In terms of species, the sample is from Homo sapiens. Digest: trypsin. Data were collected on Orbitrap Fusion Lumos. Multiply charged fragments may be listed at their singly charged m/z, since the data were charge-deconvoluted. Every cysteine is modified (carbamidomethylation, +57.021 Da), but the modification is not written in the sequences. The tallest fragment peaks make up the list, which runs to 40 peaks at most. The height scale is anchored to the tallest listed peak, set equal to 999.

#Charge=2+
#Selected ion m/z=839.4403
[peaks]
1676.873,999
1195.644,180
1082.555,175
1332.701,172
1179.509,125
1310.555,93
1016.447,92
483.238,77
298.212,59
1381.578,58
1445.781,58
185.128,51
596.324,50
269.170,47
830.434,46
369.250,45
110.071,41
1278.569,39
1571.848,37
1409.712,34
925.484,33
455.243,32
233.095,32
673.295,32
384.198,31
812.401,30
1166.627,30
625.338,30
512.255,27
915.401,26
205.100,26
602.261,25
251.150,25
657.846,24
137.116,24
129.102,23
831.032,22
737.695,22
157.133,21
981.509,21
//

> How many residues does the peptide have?
Number of residues: 14.

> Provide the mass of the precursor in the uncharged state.
Computed: 1676.866 Da. Method: (m/z − 1.00728) × 2.

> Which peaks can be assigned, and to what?
- 269.170: y(2)
- 384.198: y(3)
- 512.255: y(4)
- 625.338: y(5)
- 981.509: y(8)
- 1082.555: y(9)
- 1195.644: y(10)
- 1332.701: y(11)
- 1445.781: y(12)
- 233.095: b(2)
- 483.238: b(4)
- 596.324: b(5)
- 812.401: b(7)
- 925.484: b(8)
- 1166.627: b(10)
- 1409.712: b(12)
- 137.116: y(1)-H2O
- 657.846: y(11)-H2O²⁺
- 205.100: a(2)
- 455.243: a(4)
- 830.434: prec-H2O²⁺
- 110.071: Imm-H

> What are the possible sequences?
- TMLHLTDIQLQDNK[Label:13C(6)15N(2)] [confident]

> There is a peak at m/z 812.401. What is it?
m/z 812.401: b(7), the first 7 residues (TMLHLTD), charge 1+.

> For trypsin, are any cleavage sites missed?
Zero.

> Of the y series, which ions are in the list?
y2, y3, y4, y5, y8, y9, y10, y11 and y12.